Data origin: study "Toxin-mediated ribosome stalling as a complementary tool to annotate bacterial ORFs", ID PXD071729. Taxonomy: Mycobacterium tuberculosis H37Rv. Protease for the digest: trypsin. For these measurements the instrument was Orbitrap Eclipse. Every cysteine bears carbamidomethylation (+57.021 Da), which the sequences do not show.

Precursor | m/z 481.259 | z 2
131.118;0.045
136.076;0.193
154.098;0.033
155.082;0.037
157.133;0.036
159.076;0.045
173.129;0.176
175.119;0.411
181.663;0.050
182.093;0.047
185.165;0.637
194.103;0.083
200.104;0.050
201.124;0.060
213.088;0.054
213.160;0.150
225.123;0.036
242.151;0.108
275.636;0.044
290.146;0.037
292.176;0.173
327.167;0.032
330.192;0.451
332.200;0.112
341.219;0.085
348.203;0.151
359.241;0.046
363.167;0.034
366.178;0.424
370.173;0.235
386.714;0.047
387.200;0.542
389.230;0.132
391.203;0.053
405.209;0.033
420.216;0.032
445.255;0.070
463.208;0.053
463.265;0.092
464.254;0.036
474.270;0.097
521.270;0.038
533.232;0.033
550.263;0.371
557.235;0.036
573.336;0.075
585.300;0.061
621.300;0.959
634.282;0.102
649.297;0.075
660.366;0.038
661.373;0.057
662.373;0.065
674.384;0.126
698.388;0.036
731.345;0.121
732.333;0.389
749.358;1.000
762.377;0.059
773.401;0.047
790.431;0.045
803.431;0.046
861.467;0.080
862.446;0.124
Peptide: VLQAYPDR
Estimated confidence: secure
Calculated monoisotopic mass: 960.5029 Da | Share of listed intensity explained: 65% | From protein: Large ribosomal subunit protein uL24 (rplX, P9WHB7) | Protein positions: 23-30 | Stretches of unproven order: none
Labelled peaks:
mz,ion
175.119,y1
290.146,y2
387.200,y3
550.263,y4
275.636,y4(2+)
621.300,y5
749.358,y6
862.446,y7
213.160,b2
341.219,b3
370.173,y3-NH3
533.232,y4-NH3
731.345,y6-H2O
732.333,y6-NH3
366.178,y6-H2O(2+)
185.165,a2
200.104,QA internal
213.088,PD internal
242.151,LQ internal
363.167,QAY internal
136.076,imm Y
Looks chimeric with: ASETVDIAR, charge 2, m/z 481.25; its peaks: b2 159.076, y3 359.241, y4 474.270, y5 573.336, y6 674.384, y7 803.431